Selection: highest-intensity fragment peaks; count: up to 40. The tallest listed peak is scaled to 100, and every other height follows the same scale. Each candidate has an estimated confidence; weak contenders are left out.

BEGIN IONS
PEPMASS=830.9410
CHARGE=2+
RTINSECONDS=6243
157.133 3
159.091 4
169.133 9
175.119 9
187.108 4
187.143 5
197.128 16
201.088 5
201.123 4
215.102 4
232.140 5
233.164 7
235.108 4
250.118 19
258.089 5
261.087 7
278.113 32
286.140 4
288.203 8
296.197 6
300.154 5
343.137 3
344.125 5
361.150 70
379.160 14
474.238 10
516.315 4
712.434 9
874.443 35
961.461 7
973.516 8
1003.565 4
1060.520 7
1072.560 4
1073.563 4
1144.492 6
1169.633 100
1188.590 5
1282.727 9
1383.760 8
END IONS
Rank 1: NYTLPVVPMTQIER, 0.90
Modified residues: none; Formula: C74H121N19O22S; Calculated monoisotopic mass: 1659.8654 Da; Intensity explained: 74%; Protein match: Lipoprotein, putative (SPO3094, Q5LNV9); Organism: Ruegeria pomeroyi; Precursor neutral mass: 1659.867 Da; Order not shown by the fragments: N1-Y2, P5-V6, P8-E13
Labelled peaks: internal-PV-CO (169.133), y(1) (175.119), internal-PV (197.128), a(2) (250.118), b(2)-NH3 (261.087), b(2) (278.113), internal-PVV (296.197), b(3)-H2O (361.150), b(3) (379.160), b(4)-H2O (474.238), y(7) (874.443), y(8) (973.516), y(10) (1169.633), y(11) (1282.727), y(12) (1383.760)

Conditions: The study's record names Alteromonas macleodii and Ruegeria pomeroyi DSS-3. Sample conditions: strain: DSS-3; material: cells; medium: acetate. Enzyme: trypsin. Acquired on Orbitrap Fusion.